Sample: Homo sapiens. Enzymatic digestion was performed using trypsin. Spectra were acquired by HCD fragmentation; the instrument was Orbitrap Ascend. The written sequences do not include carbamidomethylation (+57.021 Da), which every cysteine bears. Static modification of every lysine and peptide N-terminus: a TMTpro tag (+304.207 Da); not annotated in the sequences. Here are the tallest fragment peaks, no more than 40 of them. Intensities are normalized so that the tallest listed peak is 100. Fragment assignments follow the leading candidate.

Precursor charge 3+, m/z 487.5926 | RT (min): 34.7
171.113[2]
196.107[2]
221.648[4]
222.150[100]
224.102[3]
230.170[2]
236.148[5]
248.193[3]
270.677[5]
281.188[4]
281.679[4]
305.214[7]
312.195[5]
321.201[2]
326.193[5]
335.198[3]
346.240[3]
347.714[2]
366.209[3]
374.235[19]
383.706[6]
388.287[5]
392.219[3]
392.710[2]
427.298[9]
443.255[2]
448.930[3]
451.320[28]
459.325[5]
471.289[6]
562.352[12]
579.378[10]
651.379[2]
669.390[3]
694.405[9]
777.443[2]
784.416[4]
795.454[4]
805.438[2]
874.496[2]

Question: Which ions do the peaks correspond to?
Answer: y(2)-NH3^2 at 281.679 | cleaved tag at 305.214 | y(1) at 451.320 | b(2)-H3PO4 at 471.289 | y(2)-NH3 at 562.352 | y(2) at 579.378 | b(4)-H3PO4 at 669.390 | y(3) at 694.405 | y(4)-H2O at 777.443 | b(5)-H3PO4 at 784.416 | y(4) at 795.454 | y(5)-H2O at 874.496

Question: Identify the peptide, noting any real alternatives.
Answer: S[+79.9663]PPTDQK, probability 0.99

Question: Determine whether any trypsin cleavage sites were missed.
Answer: The peptide contains none.

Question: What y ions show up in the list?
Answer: y1, y2, y3 and y4.

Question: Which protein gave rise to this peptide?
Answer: Uncharacterized protein KIAA1671 (KIAA1671, Q9BY89), residues 1366 to 1372.

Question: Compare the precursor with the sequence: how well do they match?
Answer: m/z (calc) = 487.5929; error = -0.6 ppm.